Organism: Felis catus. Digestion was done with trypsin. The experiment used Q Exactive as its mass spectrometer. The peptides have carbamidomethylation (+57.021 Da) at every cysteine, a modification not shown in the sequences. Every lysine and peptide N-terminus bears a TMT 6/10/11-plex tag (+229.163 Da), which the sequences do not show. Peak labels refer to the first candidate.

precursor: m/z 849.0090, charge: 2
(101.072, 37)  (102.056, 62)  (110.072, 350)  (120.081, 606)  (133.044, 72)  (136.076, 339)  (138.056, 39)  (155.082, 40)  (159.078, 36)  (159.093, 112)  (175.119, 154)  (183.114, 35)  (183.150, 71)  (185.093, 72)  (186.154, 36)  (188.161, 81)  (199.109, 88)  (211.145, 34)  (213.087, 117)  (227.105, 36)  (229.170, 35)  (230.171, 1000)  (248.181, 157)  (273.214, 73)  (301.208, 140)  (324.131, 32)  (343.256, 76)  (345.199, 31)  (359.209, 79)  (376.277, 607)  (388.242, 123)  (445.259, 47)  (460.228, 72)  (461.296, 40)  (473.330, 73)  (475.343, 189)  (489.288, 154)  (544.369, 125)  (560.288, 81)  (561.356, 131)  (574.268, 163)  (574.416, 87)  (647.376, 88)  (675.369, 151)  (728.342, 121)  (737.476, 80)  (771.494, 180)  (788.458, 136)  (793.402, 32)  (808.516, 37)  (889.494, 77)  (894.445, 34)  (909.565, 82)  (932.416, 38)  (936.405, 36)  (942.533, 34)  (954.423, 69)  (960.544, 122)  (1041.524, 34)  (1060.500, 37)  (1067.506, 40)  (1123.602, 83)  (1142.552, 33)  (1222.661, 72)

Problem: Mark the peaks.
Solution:
* 230.17 = intact tag
* 376.28 = y1
* 136.08 = Imm-Y
* 475.34 = y2
* 489.29 = b3
* 675.37 = b4
* 301.21 = b1
* 788.46 = b5
* 388.24 = b2
* 960.54 = b7
* 159.09 = Imm-W
* 647.38 = a4
* 574.42 = y3
* 1123.60 = b8
* 909.57 = y6
* 737.48 = y4
* 889.49 = b6
* 273.21 = a1
* 1222.66 = b9
* 461.30 = a3
* 808.52 = y5
* 942.53 = b7-H2O

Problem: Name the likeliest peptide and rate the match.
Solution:
- ASTWLTAYVVK (99%)

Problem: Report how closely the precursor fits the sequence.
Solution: theoretical_mz=849.0055; error=+4.1 ppm.

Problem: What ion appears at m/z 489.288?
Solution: m/z 489.288 is assigned as b3, that is, the first 3 residues (AST), charge 1+.